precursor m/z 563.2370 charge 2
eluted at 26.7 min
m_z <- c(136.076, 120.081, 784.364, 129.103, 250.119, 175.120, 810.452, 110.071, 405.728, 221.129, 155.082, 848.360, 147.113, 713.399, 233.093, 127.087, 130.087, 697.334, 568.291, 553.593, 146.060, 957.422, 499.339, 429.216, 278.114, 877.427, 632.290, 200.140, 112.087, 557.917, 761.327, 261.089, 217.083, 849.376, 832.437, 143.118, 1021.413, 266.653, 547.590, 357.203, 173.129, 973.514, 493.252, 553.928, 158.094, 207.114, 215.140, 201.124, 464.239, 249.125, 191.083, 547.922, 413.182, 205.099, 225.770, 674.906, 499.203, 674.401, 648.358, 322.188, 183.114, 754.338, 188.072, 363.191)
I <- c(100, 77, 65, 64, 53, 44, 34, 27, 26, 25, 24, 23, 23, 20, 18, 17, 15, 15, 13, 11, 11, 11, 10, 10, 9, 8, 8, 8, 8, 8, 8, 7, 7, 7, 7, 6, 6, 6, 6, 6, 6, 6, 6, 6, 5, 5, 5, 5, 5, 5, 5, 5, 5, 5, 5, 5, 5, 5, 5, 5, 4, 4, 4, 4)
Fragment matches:
mz,ion
136.076,immonium Y
120.081,immonium F
784.364,y6-CH4SO
250.119,a2
175.120,y1
848.360,y6
697.334,y5-CH4SO
568.291,y4-CH4SO
278.114,b2
632.290,y4
112.087,immonium R-NH3
761.327,y5
261.089,b2-NH3
158.094,y1-NH3
322.188,y2
Peptide: NYSEYM[Oxidation]FR (prob. 99%)
Elemental formula: C50H68N12O16S | Monoisotopic mass: 1124.4597 Da | Precursor mass error: -0.2 ppm | Backbone bonds with an ion: 5 of 7

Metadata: Digestion of the proteins employed trypsin. Fragmentation = HCD.